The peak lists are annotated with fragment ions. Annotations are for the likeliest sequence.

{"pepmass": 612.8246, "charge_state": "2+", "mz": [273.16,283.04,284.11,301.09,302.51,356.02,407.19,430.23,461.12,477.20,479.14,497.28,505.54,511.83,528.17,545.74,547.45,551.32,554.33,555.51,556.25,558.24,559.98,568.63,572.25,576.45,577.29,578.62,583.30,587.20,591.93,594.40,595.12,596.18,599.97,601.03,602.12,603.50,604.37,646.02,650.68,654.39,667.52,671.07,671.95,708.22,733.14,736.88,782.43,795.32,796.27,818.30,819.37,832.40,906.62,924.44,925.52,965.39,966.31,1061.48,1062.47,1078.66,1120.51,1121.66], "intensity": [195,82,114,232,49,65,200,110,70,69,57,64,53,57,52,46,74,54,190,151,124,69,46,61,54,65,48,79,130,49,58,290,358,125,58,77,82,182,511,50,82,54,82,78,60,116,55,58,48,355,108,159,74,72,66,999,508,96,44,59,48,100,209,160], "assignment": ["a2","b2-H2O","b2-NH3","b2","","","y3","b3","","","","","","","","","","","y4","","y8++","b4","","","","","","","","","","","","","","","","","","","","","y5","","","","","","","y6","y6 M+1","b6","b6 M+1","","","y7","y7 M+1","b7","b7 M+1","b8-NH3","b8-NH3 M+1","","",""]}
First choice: NWEQIFFLK
Match probability: 99%
Modified residues: none; Molecular formula: C61H85N13O14; Precursor error: +0.6 ppm; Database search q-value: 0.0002; Taxon: Ceratopteris richardii; Precursor neutral mass: 1223.635 Da; Residues whose order the peaks leave open: L8-K9

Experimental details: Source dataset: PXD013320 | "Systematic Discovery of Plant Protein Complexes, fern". The material is from Ceratopteris richardii. The sample: run type: fraction series; material: frond extract; extract: native extract, size exclusion chromatography. Digestion of the proteins employed trypsin. Source instrument: Orbitrap Fusion. Fragment masses are of low resolution, good to about 0.5 m/z.